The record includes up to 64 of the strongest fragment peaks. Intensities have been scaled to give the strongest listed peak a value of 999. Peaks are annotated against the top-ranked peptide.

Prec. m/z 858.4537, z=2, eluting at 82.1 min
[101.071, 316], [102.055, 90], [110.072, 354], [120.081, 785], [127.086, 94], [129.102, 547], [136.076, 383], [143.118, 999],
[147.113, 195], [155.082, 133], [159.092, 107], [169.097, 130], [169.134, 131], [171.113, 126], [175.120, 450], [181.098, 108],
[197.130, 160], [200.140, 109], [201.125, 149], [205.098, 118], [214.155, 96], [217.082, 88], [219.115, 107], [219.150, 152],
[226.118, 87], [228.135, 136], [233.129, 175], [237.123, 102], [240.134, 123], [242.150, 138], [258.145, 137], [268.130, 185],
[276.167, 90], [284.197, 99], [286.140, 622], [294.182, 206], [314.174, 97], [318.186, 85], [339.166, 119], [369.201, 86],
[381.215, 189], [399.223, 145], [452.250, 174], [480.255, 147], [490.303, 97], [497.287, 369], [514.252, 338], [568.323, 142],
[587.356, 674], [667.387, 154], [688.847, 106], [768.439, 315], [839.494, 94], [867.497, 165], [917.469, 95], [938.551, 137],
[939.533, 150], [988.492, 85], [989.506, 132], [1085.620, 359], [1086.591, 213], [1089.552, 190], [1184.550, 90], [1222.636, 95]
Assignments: 147.113 (y1), 294.182 (y2), 490.303 (y4), 587.356 (y5), 917.469 (y8), 1089.552 (y10), 171.113 (b1), 286.140 (b2), 399.223 (b3), 514.252 (b4), 129.102 (y1-H2O), 268.130 (b2-H2O), 381.215 (b3-H2O), 143.118 (a1), 258.145 (a2), 101.071 (imm Q), 120.081 (imm F)
Plausible peptides: {"[Carbamidomethyl]-LDLDLTADSQPPVFK": "85%"}
Modified residues: carbamidomethylation on the N-terminus
Chemical formula: C77H122N18O26
Theoretical neutral mass: 1714.8778 Da
Error: +8.8 ppm
Cleavages seen: 10 of 14
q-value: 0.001
Taxon: Homo sapiens

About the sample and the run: Species in the dataset: Escherichia coli and Homo sapiens. Conditions of this sample: strain: HEK-293; material: cells; method: Q Exactive, data-dependent HCD, unlabeled. Protease: trypsin. The experiment used HCD for fragmentation.